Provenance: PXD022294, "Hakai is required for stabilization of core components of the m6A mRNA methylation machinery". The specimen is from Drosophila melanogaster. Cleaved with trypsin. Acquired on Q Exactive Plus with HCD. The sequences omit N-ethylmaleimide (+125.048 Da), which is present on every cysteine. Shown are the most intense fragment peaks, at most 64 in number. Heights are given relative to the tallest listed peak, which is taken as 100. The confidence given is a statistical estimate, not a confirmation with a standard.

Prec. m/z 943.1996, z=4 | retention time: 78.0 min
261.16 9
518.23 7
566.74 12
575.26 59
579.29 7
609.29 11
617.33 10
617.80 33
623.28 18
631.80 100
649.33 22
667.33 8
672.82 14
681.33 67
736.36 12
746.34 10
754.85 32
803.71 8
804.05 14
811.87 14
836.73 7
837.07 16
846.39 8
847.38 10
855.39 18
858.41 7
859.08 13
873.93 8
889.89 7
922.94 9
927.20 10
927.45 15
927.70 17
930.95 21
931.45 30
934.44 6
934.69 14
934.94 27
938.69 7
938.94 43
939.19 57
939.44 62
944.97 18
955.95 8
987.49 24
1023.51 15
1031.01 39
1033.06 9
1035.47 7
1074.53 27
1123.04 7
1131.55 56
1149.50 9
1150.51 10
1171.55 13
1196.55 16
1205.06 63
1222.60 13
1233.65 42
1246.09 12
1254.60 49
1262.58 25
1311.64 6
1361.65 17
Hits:
1) KEPSHNNNNNIVM(+15.99)NSSINSGMTHPISSLSPYQNK 0.99
Modified residues: oxidation on M13; Elemental formula: C156H249N49O56S2; Calculated mass: 3768.7584 Da; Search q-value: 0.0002; Neutral mass: 3768.769 Da; Order taken from the database: K1-E2, P3-H5, S19-H23, P24-I25, S26-L28, P30-Q32, N33-K34
Peak labels: y2 = 261.16 | y5 = 649.33 | y6 = 736.36 | y9 = 1023.51 | y11 = 1233.65 | y11²⁺ = 617.33 | y16²⁺ = 873.93 | y17²⁺ = 930.95 | y18²⁺ = 987.49 | y19²⁺ = 1031.01 | y20²⁺ = 1074.53 | y21²⁺ = 1131.55 | y22²⁺ = 1205.06 | y22³⁺ = 803.71 | y23²⁺ = 1254.60 | y23³⁺ = 836.73 | y32³⁺ = 1171.55 | b5 = 579.29 | b9²⁺ = 518.23 | b10 = 1149.50 | b10²⁺ = 575.26 | b11 = 1262.58 | b11²⁺ = 631.80 | b12 = 1361.65 | b12²⁺ = 681.33 | b13²⁺ = 754.85 | b14²⁺ = 811.87 | b15²⁺ = 855.39 | b23³⁺ = 846.39 | y21-NH3²⁺ = 1123.04 | y22-NH3²⁺ = 1196.55 | y23-CH4SO²⁺ = 1222.60 | y23-NH3²⁺ = 1246.09 | b10-NH3²⁺ = 566.74 | b11-NH3²⁺ = 623.28 | b12-NH3²⁺ = 672.82 | b13-NH3²⁺ = 746.34 | b16-H2O²⁺ = 889.89 | precursor-CH4SO⁴⁺ = 927.20 | precursor-H2O⁴⁺ = 938.69 | precursor-NH3⁴⁺ = 938.94 | y22³⁺+i = 804.05 | y23³⁺+i = 837.07 | precursor-CH4SO⁴⁺+i = 927.45 | precursor-CH4SO⁴⁺+2i = 927.70 | y17²⁺+i = 931.45 | precursor-NH3⁴⁺+i = 939.19 | precursor-NH3⁴⁺+2i = 939.44 | b10+i = 1150.51